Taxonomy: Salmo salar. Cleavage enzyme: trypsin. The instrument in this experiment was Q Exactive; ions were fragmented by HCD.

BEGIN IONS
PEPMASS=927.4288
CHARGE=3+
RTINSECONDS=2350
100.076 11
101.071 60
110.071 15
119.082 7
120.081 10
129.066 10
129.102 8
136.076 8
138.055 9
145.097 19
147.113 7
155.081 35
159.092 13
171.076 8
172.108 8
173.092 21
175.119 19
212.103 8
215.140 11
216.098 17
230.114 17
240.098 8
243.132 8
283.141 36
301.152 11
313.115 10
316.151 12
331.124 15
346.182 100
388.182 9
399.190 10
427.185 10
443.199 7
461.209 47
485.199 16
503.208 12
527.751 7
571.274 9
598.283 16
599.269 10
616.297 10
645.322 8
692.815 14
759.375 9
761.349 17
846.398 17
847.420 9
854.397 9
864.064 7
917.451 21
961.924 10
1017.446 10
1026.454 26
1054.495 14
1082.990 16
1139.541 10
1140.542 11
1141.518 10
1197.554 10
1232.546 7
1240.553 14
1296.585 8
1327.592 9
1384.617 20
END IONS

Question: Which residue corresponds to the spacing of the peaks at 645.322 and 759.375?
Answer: The difference is 114.053, which corresponds to asparagine (N), residue mass 114.043.

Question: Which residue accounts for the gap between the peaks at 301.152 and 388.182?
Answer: The step is 87.030; serine (S) has residue mass 87.032 and matches it.

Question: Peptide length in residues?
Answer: Residue count: 25.

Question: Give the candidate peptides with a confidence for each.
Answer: ATQSDLIENTWHGWSHASNAIDGNR (very high)

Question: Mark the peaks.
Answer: 175.12 y1, 346.18 y3, 461.21 y4, 645.32 y6, 759.38 y7, 846.40 y8, 917.45 y9, 1054.50 y10, 527.75 y10++, 1141.52 y11, 571.27 y11++, 1327.59 y12, 1384.62 y13, 692.82 y13++, 761.35 y14++, 854.40 y15++, 961.92 y17++, 1026.45 y18++, 1082.99 y19++, 1139.54 y20++, 1240.55 y22++, 173.09 b2, 301.15 b3, 388.18 b4, 503.21 b5, 616.30 b6, 443.20 y4-H2O, 1017.45 y18-H2O++, 155.08 b2-H2O, 283.14 b3-H2O, 485.20 b5-H2O, 598.28 b6-H2O, 599.27 b6-NH3, 145.10 a2, 212.10 internal TQ-H2O, 215.14 internal IE-CO, 216.10 internal QS, 230.11 internal TQ, 243.13 internal IE, 313.12 internal QSD-H2O, 316.15 internal SDL, 331.12 internal QSD, 101.07 imm. Q, 110.07 imm. H, 159.09 imm. W

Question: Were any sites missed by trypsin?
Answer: No missed sites.

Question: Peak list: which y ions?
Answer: y1, y3, y4, y6, y7, y8, y9, y10, y11, y12, y13, y14, y15, y17, y18, y19, y20 and y22.

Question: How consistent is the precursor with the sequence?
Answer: The m/z calculates to 927.4306, so the error is -1.9 ppm.